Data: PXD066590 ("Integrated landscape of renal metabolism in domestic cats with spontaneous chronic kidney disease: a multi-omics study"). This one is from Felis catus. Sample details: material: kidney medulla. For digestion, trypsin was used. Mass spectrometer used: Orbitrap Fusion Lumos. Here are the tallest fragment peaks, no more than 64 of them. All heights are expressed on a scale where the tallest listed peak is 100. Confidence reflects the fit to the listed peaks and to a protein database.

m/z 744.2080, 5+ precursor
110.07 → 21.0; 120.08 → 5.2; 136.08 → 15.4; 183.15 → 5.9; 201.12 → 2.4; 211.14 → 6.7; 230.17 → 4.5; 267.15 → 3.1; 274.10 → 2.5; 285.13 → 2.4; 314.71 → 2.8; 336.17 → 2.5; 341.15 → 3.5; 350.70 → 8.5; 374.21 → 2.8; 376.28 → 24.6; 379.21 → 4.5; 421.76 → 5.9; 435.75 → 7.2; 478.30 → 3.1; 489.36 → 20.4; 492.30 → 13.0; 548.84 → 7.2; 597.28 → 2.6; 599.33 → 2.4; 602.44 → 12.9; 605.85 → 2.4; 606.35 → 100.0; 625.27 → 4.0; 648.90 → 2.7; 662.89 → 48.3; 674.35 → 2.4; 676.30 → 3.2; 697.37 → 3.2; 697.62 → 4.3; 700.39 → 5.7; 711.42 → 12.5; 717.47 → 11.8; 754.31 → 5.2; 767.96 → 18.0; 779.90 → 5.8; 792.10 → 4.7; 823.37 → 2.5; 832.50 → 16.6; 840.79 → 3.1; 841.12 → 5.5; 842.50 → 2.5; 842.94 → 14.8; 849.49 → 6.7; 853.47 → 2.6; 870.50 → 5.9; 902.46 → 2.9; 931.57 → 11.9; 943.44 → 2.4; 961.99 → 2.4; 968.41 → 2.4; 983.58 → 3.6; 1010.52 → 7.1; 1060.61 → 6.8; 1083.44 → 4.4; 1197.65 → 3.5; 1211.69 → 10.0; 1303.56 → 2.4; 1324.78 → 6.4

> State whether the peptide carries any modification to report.
Yes, it is modified: a TMT 6/10/11-plex tag on the N-terminus and a TMT 6/10/11-plex tag on K28.

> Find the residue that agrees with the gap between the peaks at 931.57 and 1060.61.
That is a gap of 129.04, so it matches glutamate (E) (residue mass 129.04).

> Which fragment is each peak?
376.28 y1+, 489.36 y2+, 602.44 y3+, 717.47 y4+, 832.50 y5+, 931.57 y6+, 1060.61 y7+, 599.33 y8++, 842.94 y12++, 961.99 y14++, 1010.52 y15++, 700.39 b4+, 350.70 b4++, 379.21 b5++, 870.50 b6+, 435.75 b6++, 983.58 b7+, 492.30 b7++, 548.84 b8++, 1211.69 b9+, 606.35 b9++, 1324.78 b10+, 662.89 b10++, 711.42 b11++, 767.96 b12++, 849.49 b13++, 840.79 b20+++, 902.46 y13-H2O++, 853.47 b6-NH3+, 842.50 a6+, 183.15 int. LP-CO, 211.14 int. LP, 285.13 int. FH, 336.17 int. PTH, 341.15 int. PQD, 374.21 int. PLY, 625.27 int. PQDFH, 676.30 int. PTHPQD, 754.31 int. PQDFHE, 110.07 immonium H, 120.08 immonium F, 136.08 immonium Y, 230.17 tag ion, 841.12 b20+++ 13C

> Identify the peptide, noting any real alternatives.
(+229.16)-RAQDGIILDLPLYPTHPQDFHEVDDLIK(+229.16)
How sure: 99%
Close rivals: none

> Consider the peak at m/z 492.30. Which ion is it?
The peak at m/z 492.30 is the ion b7++, which here means the first 7 residues (RAQDGII), charge 2+.

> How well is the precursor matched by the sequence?
The error is +1.5 ppm relative to the theoretical m/z of 744.2069.